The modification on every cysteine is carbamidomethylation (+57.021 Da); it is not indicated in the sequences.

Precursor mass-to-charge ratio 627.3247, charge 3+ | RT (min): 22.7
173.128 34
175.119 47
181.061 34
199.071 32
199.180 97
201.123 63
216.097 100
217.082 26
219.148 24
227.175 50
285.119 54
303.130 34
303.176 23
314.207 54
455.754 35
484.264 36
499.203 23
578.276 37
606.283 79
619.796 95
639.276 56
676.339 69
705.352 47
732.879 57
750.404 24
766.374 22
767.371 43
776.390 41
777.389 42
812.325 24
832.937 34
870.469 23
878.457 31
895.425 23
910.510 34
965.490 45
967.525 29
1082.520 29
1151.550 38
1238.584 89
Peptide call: SQSILISGESGAGKTESTK, very high, 99%
Formula: C77H134N22O32
Theoretical neutral mass: 1878.9535 Da
Precursor error: -0.6 ppm
Explained intensity: 43%
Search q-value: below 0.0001
Protein match: Myosin D (C6JVY6)
Taxon: Phaeodactylum tricornutum
Precursor neutral mass: 1878.952 Da
Stretches of unproven order: S1-Q2, G8-E9, G11-A12, G13-K19
Annotated peaks:
| m/z | ion |
|---|---|
| 216.097 | b2 |
| 619.796 | y13++ |
| 1238.584 | y13 |
| 676.339 | y14++ |
| 732.879 | y15++ |
| 285.119 | b3-H2O |
| 314.207 | int(SIL) |
| 965.490 | y10 |
| 1151.550 | y12 |
| 832.937 | y17++ |
| 303.130 | b3 |
| 199.071 | b2-NH3 |
| 878.457 | y9 |
| 750.404 | y7 |

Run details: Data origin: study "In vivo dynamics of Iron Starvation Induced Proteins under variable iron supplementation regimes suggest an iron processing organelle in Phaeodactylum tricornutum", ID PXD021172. Sample source (organism): Phaeodactylum tricornutum. Conditions of this sample: material: cells. Digestion enzyme: trypsin. Recorded on Q Exactive Plus.